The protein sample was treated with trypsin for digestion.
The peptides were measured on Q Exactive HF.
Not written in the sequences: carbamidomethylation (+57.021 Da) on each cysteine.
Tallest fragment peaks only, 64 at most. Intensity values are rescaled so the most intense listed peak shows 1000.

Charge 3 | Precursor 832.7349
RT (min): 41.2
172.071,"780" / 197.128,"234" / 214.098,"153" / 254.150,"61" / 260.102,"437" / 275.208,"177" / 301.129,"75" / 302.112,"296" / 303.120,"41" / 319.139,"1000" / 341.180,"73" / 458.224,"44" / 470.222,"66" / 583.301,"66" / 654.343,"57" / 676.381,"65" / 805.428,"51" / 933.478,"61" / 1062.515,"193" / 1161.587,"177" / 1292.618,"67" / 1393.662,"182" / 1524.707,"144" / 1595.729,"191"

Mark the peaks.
[(275.208, "y2"), (676.381, "y5"), (805.428, "y6"), (933.478, "y7"), (1062.515, "y8"), (1161.587, "y9"), (1292.618, "y10"), (1393.662, "y11"), (1524.707, "y12"), (1595.729, "y13"), (172.071, "b2"), (319.139, "b3"), (301.129, "b3-H2O"), (302.112, "b3-NH3"), (197.128, "internal PV"), (254.150, "internal PVG"), (341.180, "internal PVGS"), (470.222, "internal PVGSE")]

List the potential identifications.
NGFPVGSELAMTMVEQECQIKK, probability 99%

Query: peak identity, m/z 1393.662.
m/z 1393.662 is y11: the last 11 residues (TMVEQECQIKK), charge 1+.

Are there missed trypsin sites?
The chain stayed uncut after K21, which makes 1.